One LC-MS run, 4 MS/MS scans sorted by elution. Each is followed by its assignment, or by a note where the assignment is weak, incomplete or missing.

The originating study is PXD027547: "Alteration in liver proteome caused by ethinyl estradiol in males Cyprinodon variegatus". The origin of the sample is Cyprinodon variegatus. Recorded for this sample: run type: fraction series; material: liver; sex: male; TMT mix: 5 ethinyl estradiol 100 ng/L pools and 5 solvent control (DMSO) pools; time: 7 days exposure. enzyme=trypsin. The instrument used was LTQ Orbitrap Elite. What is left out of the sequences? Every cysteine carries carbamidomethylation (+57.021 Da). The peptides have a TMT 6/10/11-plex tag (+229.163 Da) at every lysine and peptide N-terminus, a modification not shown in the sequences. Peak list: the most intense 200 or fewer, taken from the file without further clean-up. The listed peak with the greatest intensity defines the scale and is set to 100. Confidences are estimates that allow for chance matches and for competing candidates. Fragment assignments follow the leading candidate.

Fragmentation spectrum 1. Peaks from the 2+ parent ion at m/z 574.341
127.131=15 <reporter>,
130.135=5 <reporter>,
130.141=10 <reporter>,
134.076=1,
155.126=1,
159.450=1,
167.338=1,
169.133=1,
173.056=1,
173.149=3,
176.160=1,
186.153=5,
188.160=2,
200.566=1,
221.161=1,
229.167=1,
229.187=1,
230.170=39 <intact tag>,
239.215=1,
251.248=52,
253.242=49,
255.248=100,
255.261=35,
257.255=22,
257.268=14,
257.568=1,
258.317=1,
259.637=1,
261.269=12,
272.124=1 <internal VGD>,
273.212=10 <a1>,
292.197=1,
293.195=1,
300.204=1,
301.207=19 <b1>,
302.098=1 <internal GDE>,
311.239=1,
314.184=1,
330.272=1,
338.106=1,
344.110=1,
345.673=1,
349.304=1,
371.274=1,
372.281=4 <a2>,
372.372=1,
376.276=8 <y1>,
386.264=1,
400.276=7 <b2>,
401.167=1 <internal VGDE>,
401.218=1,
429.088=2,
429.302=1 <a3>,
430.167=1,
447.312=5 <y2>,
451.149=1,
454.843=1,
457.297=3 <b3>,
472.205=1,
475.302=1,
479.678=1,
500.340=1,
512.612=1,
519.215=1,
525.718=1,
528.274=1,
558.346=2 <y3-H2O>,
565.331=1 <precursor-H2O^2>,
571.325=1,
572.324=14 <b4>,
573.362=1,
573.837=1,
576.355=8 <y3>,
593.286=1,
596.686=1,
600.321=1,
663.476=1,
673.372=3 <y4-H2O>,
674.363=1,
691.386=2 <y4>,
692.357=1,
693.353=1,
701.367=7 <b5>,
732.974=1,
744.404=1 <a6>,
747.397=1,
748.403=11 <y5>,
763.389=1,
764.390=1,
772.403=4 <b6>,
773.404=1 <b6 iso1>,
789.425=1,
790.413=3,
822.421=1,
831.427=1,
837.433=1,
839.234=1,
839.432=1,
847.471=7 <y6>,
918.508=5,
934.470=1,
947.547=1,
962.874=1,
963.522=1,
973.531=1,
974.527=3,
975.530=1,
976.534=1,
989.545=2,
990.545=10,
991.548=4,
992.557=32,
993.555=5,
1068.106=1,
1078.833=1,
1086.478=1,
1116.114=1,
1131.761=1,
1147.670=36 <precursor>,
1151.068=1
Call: AVGDEAK, probability 0.95
Chemical formula: C44[13C]8H88N10[15N]2O16; Bond coverage: 6 of 6; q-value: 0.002; Protein match: Serotransferrin (A0A3Q2DRA0); Organism: Cyprinodon variegatus

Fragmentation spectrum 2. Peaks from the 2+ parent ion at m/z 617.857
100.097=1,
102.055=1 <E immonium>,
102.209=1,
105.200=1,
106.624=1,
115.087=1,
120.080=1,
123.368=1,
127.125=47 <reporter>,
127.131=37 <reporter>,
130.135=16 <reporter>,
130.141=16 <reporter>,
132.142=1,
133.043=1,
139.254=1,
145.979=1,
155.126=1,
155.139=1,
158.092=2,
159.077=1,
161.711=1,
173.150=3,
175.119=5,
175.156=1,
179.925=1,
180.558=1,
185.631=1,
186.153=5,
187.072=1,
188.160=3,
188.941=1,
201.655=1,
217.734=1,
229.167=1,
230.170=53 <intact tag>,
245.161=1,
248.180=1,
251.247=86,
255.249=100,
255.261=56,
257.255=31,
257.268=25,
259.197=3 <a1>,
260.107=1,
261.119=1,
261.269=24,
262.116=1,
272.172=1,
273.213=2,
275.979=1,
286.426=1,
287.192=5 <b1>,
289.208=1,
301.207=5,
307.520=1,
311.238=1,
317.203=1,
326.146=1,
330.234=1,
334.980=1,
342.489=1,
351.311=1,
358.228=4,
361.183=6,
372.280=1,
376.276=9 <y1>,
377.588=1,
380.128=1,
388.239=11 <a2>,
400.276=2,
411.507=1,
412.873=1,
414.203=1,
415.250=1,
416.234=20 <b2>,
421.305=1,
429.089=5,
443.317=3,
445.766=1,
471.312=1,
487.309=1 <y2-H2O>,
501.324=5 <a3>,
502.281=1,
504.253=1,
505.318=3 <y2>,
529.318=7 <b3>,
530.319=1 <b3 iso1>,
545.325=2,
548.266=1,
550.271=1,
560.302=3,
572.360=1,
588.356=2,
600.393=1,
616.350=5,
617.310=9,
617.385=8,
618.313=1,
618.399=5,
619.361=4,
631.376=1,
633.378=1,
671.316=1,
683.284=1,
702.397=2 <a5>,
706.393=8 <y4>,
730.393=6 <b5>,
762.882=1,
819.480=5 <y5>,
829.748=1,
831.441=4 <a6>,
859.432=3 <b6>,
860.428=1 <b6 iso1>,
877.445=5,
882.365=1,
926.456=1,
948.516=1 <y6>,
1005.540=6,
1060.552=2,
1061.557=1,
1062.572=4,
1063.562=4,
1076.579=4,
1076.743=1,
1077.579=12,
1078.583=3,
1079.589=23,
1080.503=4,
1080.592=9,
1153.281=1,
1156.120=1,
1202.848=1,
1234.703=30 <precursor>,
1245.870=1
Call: GELSNEK, probability 0.55; or something else, probability 0.45

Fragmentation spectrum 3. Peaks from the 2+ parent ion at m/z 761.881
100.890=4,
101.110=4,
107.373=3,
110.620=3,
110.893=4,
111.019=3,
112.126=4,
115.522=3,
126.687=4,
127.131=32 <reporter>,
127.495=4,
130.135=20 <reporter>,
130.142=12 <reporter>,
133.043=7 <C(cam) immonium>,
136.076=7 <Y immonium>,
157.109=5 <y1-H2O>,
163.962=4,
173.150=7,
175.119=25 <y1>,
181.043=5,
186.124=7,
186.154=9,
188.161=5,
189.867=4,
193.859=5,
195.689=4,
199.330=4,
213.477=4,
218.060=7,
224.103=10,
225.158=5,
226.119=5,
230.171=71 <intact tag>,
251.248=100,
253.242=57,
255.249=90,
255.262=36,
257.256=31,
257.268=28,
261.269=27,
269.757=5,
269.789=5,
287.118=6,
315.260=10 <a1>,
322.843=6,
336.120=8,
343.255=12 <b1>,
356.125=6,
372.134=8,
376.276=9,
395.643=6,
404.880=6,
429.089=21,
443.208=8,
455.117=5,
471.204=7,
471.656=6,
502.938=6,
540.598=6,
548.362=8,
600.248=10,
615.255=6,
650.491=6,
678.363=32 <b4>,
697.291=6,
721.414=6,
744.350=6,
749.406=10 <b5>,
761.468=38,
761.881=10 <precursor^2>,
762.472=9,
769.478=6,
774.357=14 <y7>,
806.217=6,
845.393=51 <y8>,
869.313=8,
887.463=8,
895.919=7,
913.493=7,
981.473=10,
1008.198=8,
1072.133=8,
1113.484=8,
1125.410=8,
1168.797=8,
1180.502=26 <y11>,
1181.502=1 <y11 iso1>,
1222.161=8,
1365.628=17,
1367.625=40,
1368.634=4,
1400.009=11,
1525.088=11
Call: LGYDAPGCGVER, probability 0.55; or something else, probability 0.45

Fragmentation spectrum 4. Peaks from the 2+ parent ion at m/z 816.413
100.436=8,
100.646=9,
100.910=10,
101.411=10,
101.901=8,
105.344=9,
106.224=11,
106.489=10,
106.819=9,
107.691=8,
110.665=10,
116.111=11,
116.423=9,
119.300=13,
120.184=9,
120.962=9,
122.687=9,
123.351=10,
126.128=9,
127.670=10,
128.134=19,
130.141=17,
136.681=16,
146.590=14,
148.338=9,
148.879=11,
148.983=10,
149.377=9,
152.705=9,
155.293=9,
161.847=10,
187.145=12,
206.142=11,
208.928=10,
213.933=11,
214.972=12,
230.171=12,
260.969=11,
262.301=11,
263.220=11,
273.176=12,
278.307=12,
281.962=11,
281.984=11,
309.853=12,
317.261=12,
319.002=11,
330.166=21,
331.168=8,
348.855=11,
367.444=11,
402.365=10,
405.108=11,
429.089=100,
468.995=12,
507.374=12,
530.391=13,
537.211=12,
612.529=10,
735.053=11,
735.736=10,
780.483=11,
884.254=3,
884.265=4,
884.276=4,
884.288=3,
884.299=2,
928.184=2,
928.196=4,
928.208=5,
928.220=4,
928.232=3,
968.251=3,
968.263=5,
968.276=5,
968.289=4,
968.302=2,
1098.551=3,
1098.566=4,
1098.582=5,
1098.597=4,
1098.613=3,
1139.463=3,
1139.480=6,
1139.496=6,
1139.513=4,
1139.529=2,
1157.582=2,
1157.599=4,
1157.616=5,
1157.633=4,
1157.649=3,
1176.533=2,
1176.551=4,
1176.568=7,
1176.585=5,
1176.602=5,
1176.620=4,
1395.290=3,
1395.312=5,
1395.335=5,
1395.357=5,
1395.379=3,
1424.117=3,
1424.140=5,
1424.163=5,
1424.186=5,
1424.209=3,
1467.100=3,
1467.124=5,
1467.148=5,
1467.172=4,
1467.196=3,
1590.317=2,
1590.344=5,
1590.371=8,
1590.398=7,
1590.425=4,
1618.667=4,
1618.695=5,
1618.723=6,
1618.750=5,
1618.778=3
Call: no peptide assigned